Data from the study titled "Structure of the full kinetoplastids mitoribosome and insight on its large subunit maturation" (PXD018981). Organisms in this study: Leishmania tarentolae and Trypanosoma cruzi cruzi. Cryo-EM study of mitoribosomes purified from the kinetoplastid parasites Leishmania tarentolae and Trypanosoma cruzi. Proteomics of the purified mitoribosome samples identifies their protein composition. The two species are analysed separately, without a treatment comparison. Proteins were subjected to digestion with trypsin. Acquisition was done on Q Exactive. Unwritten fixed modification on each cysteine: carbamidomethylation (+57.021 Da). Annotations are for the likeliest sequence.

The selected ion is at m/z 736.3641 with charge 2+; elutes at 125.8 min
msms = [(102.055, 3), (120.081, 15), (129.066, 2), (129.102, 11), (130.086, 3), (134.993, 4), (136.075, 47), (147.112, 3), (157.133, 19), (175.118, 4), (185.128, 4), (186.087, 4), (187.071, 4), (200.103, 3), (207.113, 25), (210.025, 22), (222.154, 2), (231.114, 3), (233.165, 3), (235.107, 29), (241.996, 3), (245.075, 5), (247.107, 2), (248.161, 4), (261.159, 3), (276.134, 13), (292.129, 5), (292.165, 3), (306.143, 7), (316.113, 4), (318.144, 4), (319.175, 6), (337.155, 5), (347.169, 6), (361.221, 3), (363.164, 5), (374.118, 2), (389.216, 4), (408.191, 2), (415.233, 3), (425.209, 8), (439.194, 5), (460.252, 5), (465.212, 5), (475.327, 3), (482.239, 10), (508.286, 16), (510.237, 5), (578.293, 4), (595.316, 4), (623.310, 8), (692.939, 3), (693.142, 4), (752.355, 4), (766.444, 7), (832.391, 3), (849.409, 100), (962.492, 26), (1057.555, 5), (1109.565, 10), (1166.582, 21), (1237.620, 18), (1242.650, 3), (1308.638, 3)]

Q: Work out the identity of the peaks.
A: y1 +R 175.118; y4 +YIG 508.286; y6 +ED 752.355; y7²⁺ +P 425.209; y8 +L 962.492; y9 +F 1109.565; y10 +G 1166.582; y11 +A 1237.620; y12 +A 1308.638; b2 +YA 235.107; b3 +A 306.143; b4 +G 363.164; b5 +F 510.237; b6 +L 623.310; b8 +PE 849.409; y7-NH3 832.391; a2 207.113; a5 482.239; internal AG 129.066; internal AAG 200.103; internal FL-CO 233.165; internal ED 245.075; internal FL 261.159; internal AGF 276.134; internal AAGF 347.169; internal AGFL 389.216; internal GFLP 415.233; E immonium 102.055; F immonium 120.081; Y immonium 136.075

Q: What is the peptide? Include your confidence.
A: YAAGFLPEDYIGR
Confidence in the match: confident, 99%